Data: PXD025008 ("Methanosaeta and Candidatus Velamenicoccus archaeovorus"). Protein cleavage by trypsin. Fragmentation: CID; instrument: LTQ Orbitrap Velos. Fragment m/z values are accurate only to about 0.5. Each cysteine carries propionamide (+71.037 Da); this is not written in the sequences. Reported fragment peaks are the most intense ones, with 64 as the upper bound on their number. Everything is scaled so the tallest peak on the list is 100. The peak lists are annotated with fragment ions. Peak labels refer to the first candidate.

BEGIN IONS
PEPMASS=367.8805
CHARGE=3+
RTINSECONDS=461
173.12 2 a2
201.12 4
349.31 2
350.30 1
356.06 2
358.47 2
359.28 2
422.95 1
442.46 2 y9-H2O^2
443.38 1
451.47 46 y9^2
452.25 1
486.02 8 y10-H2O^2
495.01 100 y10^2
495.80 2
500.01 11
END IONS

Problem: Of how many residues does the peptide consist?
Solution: 11 residues long.

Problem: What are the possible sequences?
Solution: {"ISGTATKPQAK": 0.99}

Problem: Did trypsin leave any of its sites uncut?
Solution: No missed cleavages.

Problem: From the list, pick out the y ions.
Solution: y9 and y10.

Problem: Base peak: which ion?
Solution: m/z 495.01 corresponds to y10^2, i.e. the last 10 residues (SGTATKPQAK), charge 2+.